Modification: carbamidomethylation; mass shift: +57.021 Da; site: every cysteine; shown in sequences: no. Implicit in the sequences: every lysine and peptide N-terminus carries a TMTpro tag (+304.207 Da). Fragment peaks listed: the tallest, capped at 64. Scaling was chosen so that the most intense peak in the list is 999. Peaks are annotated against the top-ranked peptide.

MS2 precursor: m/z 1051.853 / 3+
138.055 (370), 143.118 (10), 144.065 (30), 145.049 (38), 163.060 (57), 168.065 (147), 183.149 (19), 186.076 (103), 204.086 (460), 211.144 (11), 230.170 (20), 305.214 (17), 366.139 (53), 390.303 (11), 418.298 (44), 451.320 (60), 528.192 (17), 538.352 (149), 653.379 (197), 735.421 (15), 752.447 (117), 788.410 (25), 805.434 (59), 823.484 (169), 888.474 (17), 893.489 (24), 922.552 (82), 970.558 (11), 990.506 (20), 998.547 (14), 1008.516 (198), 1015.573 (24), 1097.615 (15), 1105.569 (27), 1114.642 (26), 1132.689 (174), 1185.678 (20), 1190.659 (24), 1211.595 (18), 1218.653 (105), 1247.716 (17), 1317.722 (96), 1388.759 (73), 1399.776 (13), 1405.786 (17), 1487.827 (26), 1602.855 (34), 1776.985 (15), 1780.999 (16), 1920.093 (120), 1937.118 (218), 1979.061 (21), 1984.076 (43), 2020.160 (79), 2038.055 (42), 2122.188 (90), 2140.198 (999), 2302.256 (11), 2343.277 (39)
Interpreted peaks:
2140.198 Y1
204.086 HexNAc
138.055 HexNAc fragment
1937.118 Y0
653.379 y3
1132.689 y8
823.484 y5
538.352 y2
168.065 HexNAc-2H2O
752.447 y4
186.076 HexNAc-H2O
922.552 y6
1388.759 y11-NH3
451.320 y1
805.434 b5
366.139 HexHexNAc
418.298 b1
2343.277 Y2
144.065 HexNAc fragment
1114.642 b8
788.410 b5-NH3
1015.573 b7
1185.678 b9
183.149 int(PI-CO)
1247.716 y9
528.192 Hex2HexNAc
1405.786 y11
305.214 whole tag
1097.615 b8-NH3
735.421 y4-NH3
998.547 b7-NH3
1399.776 b11
390.303 a1
211.144 int(PI)
Shortlist:
* LN(HexNAc2Hex5)GTDPIVAVDSK, high
Intensity explained: 77%
Cleavages seen: 10 of 12
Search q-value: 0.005
Protein match: Prolow-density lipoprotein receptor-related protein 1 (Lrp1, G3V928)
Residues: 4075-4087
Observed mass: 3152.537 Da
Order taken from the database: G3-T4, P6-I7

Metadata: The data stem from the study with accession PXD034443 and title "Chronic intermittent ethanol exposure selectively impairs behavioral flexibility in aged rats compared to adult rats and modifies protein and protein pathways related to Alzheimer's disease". The sample analysed here came from Rattus norvegicus. Conditions of this sample: material: hippocampus; time: young adult (8 weeks old at start); tmt mix: ethanol gavage and water gavage rats; fraction: 23. The peptides result from digestion with trypsin. MS instrument: Q Exactive HF.